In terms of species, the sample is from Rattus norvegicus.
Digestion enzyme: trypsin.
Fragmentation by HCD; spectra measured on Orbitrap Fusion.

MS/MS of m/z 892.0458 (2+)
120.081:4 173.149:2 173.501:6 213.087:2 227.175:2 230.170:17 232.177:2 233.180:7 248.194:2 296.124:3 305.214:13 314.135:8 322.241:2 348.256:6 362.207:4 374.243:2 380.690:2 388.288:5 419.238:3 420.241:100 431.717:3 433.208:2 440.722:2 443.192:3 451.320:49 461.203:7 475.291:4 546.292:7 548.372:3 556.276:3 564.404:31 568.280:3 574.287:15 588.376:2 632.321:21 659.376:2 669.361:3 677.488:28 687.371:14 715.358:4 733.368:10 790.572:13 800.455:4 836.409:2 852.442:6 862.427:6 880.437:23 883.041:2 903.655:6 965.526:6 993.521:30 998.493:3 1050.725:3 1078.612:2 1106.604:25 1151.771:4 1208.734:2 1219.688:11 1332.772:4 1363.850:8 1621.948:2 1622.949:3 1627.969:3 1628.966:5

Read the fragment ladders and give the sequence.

In neutral form, the 2+ precursor at m/z 892.0458 has a mass of 1782.077 Da.

Beginning at water plus a proton (19.018), read the y ions from the C-terminus:
y1 451.320: +432.302 = K(+304.21)
y2 564.404: +113.084 = L/I
y3 677.488: +113.084 = L/I
y4 790.572: +113.084 = L/I
y5 903.655: +113.083 = L/I
y6 1050.725: +147.070 = F
y7 1151.771: +101.046 = T
y9 1363.850: +212.079 = possibly D + P
Remaining mass between the last y ion and MH+: 419.23 = D with the terminal +304.21

The b ions, taken from the N-terminus, build up from a proton (1.007):
b1 420.241: +419.234 = D with the terminal +304.21
b3 632.321: +212.080 = possibly D + P
b4 733.368: +101.047 = T
b5 880.437: +147.069 = F
b6 993.521: +113.084 = L/I
b7 1106.604: +113.083 = L/I
b8 1219.688: +113.084 = L/I
b9 1332.772: +113.084 = L/I
Last b -> MH+ - H2O (whole peptide): 432.30 = K(+304.21)

What the steps support is (+304.21)-D[212.080]TFLLLLK(+304.21); they leave the rest open. Leu and Ile weigh the same, so both are written L.

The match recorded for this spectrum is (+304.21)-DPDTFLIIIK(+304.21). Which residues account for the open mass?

Gap 212.080 -> PD (212.080)
Peptide mass: 1782.079 Da (calculated).

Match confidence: near certain
Assignments: 451.320 [y1], 564.404 [y2], 677.488 [y3], 790.572 [y4], 903.655 [y5], 1050.725 [y6], 1151.771 [y7], 1363.850 [y9], 420.241 [b1], 632.321 [b3], 733.368 [b4], 880.437 [b5], 993.521 [b6], 1106.604 [b7], 1219.688 [b8], 1332.772 [b9], 715.358 [b4-H2O], 862.427 [b5-H2O], 852.442 [a5], 965.526 [a6], 1078.612 [a7], 883.041 [precursor-H2O²⁺], 213.087 [int(PD)], 227.175 [int(LI)], 296.124 [int(PDT-H2O)], 314.135 [int(PDT)], 362.207 [int(TFL)], 374.243 [int(FLI)], 461.203 [int(PDTF)], 475.291 [int(TFLI)], 574.287 [int(PDTFL)], 687.371 [int(PDTFLI)], 120.081 [imm. F], 305.214 [intact tag]